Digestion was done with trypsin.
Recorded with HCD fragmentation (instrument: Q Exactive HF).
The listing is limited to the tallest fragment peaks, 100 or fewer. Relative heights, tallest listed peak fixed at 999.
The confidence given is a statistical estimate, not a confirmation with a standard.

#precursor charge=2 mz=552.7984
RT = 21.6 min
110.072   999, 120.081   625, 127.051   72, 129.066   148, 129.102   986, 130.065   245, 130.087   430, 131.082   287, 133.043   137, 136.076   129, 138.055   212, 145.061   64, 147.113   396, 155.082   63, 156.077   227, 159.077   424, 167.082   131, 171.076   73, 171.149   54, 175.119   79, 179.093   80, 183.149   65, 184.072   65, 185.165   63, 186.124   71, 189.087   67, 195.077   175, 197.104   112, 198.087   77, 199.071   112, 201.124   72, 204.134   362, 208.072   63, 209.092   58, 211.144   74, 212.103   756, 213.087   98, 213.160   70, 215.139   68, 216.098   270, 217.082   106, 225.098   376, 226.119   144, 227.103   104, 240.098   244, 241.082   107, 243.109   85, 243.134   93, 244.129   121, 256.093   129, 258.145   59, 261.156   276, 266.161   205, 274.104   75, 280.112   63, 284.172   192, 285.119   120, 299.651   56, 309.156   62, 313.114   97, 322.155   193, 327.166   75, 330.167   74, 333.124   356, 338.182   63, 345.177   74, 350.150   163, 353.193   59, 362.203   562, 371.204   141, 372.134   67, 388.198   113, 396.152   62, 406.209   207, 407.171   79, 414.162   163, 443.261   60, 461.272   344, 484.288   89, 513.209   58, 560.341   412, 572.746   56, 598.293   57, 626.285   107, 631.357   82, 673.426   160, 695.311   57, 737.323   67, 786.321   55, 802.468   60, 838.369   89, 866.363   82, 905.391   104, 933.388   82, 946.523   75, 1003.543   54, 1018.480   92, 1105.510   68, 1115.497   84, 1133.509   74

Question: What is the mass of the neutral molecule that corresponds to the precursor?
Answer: Take the m/z, subtract 1.00728, multiply what remains by 2, and you get 1103.582 Da.

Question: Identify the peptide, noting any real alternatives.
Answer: TGGSEIVVTNK
Assignment confidence: firm
Not ruled out: none close

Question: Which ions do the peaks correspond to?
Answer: 147.113 is y1 | 261.156 is y2 | 362.203 is y3 | 461.272 is y4 | 560.341 is y5 | 673.426 is y6 | 802.468 is y7 | 946.523 is y9 | 1003.543 is y10 | 159.077 is b2 | 216.098 is b3 | 129.102 is y1-H2O | 130.087 is y1-NH3 | 244.129 is y2-NH3 | 345.177 is y3-NH3 | 443.261 is y4-H2O | 198.087 is b3-H2O | 285.119 is b4-H2O | 414.162 is b5-H2O | 131.082 is a2 | 256.093 is GSE-H2O internal | 274.104 is GSE internal | 330.167 is SEI internal

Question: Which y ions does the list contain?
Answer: y1, y2, y3, y4, y5, y6, y7, y9 and y10.

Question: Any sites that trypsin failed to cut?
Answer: None present.